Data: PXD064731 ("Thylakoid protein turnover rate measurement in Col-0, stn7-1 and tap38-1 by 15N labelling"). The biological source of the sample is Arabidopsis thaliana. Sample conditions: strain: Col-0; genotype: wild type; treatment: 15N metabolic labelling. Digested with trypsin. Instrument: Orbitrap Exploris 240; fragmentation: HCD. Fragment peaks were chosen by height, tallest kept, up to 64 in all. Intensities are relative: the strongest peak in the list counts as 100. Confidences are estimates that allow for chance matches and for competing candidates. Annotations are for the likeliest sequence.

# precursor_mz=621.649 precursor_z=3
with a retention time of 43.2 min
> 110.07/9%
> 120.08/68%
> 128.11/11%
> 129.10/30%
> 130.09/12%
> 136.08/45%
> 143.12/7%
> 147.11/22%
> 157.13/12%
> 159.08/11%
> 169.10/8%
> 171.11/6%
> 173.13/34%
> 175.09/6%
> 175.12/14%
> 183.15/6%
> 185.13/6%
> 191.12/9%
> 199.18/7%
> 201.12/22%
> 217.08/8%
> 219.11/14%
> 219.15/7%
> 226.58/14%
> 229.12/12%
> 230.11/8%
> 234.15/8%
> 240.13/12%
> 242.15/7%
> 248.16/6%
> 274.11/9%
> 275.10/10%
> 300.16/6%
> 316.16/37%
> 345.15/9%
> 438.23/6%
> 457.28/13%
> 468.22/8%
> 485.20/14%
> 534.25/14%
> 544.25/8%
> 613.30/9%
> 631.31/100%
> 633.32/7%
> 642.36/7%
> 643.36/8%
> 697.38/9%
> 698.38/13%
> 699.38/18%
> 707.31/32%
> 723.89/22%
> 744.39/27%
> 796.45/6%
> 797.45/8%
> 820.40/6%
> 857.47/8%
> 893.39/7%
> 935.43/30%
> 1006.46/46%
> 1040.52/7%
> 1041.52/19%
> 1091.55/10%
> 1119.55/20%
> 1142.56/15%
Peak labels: 129.10 is y1-H2O+ | 130.09 is y1-NH3+ | 136.08 is Imm-Y | 147.11 is y1+ | 157.13 is AI-CO internal | 159.08 is GT internal | 185.13 is AI internal | 201.12 is ID-CO internal | 229.12 is ID internal | 230.11 is y5-H2O++ | 274.11 is SAD internal | 300.16 is IDA internal | 316.16 is y7++ | 345.15 is b7-H2O++ | 468.22 is b9++ | 485.20 is PGGSAD internal | 534.25 is y6+ | 544.25 is b6+ | 613.30 is y7-H2O+ | 631.31 is y7+ | 707.31 is b7+ | 744.39 is y8+ | 820.40 is b8+ | 857.47 is y9+ | 935.43 is b9+ | 1006.46 is b10+ | 1091.55 is a11+ | 1119.55 is b11+
Ranking:
  GRDGGTYIDAILPGGSADK | almost certain
Formula: C79H127N23O29 | Calculated mass: 1861.9170 Da | Backbone bonds with an ion: 9 of 18 | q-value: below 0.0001 | Precursor neutral mass: 1861.925 Da | Order not fixed by the main ion series: G1-T6, G14-D18